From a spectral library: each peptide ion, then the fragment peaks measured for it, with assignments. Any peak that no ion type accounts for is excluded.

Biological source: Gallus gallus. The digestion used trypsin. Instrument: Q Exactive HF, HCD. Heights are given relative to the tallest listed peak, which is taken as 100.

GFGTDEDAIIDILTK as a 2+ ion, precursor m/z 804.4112
120.081 [80%] <immonium F>
129.102 [26%] <y1-H2O>
130.086 [13%] <y1-NH3>
131.081 [14%] <internal GT-CO>
141.066 [8%] <internal GT-H2O>
147.113 [25%] <y1>
159.076 [13%] <internal GT>
177.102 [100%] <a2>
205.097 [38%] <b2>
217.081 [9%] <internal TD>
245.075 [8%] <internal DE>
248.161 [33%] <y2>
262.118 [18%] <b3>
342.203 [12%] <internal IID>
360.104 [7%] <internal DED>
361.245 [22%] <y3>
363.165 [7%] <b4>
413.242 [8%] <internal DAII>
431.140 [8%] <internal DEDA>
474.330 [17%] <y4>
589.356 [21%] <y5>
702.438 [27%] <y6>
815.528 [16%] <y7>
886.566 [15%] <y8>
1001.593 [16%] <y9>
1130.632 [9%] <y10>
1245.658 [12%] <y11>
1403.738 [7%] <y13>
Assignment confidence: very strong, 99%